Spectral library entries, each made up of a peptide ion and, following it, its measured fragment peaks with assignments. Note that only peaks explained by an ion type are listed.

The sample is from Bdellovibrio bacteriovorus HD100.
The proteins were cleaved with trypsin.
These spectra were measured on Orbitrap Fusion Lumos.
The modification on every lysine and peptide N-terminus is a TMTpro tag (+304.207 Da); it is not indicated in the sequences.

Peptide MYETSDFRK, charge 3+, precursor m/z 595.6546
305.214;17 (tag ion),
377.748;100 (y3(2+)),
408.259;5 (a1),
436.255;22 (b1),
451.320;18 (y1),
529.302;8 (y6(2+)),
590.394;6 (y2-NH3),
667.824;4 (b8(2+)),
675.356;7 (y8(2+)),
728.360;17 (b3),
754.490;8 (y3),
829.409;6 (b4),
1013.457;4 (b6-H2O),
1031.465;42 (b6),
1349.701;6 (y8)
Certainty: 0.99

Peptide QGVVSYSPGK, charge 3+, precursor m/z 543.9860
136.075;47 (Y immonium),
223.107;18 (int(SY-CO)),
251.102;8 (int(SY)),
303.200;88 (y3(2+)),
305.214;23 (tag ion),
338.135;8 (int(SYS)),
346.715;15 (y4(2+)),
433.273;25 (b1),
451.319;36 (y1),
490.294;55 (b2),
508.340;80 (y2),
561.367;19 (a3),
589.362;100 (b3),
605.393;94 (y3),
688.433;40 (b4),
692.426;28 (y4),
757.451;26 (b5-H2O),
775.459;35 (b5)
Certainty: 0.99